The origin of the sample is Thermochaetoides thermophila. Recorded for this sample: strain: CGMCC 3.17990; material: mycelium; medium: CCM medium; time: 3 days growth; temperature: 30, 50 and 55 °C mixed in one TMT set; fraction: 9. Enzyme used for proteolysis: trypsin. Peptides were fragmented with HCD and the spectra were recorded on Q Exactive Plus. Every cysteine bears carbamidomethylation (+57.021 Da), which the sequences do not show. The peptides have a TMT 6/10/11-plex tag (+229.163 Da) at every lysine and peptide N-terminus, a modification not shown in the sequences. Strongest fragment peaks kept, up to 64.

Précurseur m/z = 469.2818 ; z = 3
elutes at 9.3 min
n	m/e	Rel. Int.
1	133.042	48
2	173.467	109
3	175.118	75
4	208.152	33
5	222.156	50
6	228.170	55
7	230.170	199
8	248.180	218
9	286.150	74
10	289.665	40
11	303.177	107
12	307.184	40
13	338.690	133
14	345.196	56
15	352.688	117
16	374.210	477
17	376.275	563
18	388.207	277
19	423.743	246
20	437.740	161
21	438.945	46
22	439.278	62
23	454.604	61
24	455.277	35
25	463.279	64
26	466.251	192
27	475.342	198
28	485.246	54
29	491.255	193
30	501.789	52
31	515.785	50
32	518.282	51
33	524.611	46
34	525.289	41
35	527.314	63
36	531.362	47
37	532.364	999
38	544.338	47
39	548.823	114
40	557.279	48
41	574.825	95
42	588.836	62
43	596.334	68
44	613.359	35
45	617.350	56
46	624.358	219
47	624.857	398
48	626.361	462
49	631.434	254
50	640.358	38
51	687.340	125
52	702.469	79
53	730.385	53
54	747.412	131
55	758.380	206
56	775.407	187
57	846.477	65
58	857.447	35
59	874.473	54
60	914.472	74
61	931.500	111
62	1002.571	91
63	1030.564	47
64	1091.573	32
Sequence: RGTCAVGVK
Confidence: 99%
Modifications: only the fixed ones | Formula: C54[13C]8H110N16[15N]2O16S | Explained intensity: 52% | From protein: Proteasome subunit alpha type (CTHT_0069850, G0SHF6) | Position in protein: 30-38 | Protein's organism: Chaetomium thermophilum | Order not shown by the fragments: R1-T3
Fragment matches:
376.275  y1
475.342  y2
532.364  y3
631.434  y4
702.469  y5
544.338  b3
352.688  b4^2+
775.407  b5
388.207  b5^2+
874.473  b6
437.740  b6^2+
931.500  b7
466.251  b7^2+
1030.564  b8
515.785  b8^2+
527.314  b3-17
687.340  b4-17
758.380  b5-17
857.447  b6-17
914.472  b7-17
747.412  a5
846.477  a6
1002.571  a8
463.279  precursor-18^3+
133.042  imm C(cam)
230.170  whole tag